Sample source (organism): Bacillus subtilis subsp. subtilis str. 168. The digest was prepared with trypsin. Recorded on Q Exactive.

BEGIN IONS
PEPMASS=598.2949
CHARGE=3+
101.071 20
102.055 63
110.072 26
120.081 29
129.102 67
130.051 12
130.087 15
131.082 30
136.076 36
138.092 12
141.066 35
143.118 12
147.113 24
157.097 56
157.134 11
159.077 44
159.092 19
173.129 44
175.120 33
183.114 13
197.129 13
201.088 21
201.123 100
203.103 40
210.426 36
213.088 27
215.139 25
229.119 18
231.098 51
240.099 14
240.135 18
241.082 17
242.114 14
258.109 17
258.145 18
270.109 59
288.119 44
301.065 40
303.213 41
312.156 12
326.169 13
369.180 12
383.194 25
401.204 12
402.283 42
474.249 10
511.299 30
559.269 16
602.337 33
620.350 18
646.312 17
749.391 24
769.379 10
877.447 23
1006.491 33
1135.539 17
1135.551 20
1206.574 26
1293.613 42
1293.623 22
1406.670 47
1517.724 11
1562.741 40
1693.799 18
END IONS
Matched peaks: 101.071 [immonium Q]; 102.055 [immonium E]; 129.102 [a2]; 130.087 [y1-NH3]; 147.113 [y1]; 157.097 [b2]; 159.092 [immonium W]; 240.135 [b3-H2O]; 258.145 [b3]; 270.109 [internal GTE-H2O]; 288.119 [internal GTE]; 303.213 [y2]; 369.180 [b4-H2O]; 401.204 [internal GTEL]; 402.283 [y3]; 559.269 [y8-H2O^2+]; 602.337 [y4-H2O]; 620.350 [y4]; 749.391 [y5]; 769.379 [b8-H2O]; 877.447 [y6]; 1006.491 [y7]; 1135.539 [y8]; 1206.574 [y9]; 1293.613 [y10]; 1517.724 [y12-H2O]; 1693.799 [y14]
Putative peptide: VGTELSAEEQEW[+31.9898]VRK
Posterior probability: 0.90
Mods: dioxidation on W12
Formula: C76H121N21O29
Theoretical neutral mass: 1791.8639 Da
Bonds covered: 13 of 14
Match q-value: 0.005
Source protein: Glutamate--tRNA ligase (gltX, P22250)
Residues: 351-365
Precursor neutral mass: 1791.863 Da
Order taken from the database: E4-L5